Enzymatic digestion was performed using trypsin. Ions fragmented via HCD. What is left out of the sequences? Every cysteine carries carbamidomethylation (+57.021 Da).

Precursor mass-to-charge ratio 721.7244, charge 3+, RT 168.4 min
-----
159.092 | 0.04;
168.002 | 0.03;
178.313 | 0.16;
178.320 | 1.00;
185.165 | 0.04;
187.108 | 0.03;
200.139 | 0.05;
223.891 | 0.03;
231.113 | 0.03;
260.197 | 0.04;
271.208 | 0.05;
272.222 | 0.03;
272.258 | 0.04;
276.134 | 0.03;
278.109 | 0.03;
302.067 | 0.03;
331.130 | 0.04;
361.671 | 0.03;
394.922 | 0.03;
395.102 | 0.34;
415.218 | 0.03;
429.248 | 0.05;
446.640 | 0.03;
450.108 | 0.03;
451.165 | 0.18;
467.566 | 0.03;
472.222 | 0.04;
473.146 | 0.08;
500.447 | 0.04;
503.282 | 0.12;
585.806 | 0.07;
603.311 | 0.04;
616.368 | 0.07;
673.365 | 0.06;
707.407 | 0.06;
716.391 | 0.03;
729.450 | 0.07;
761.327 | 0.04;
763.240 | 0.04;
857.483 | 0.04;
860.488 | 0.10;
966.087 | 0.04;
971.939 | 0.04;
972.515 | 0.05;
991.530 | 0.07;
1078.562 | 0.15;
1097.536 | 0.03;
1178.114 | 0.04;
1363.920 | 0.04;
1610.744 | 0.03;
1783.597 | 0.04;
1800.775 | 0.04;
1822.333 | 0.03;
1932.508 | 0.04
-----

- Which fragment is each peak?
  - y2, 260.197
- y5, 503.282
- y6, 616.368
- y7, 729.450
- y8, 860.488
- y9, 991.530
- y10, 1078.562
- b7, 673.365
- b9, 857.483
- b10, 972.515
- b5-NH3, 472.222

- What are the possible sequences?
  QAAAFALLADLSMMLLGGELK
Reliability: confident

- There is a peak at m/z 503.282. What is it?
  m/z 503.282 is identified as y5, representing the last 5 residues (GGELK), charge 1+.

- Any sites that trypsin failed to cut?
  Zero.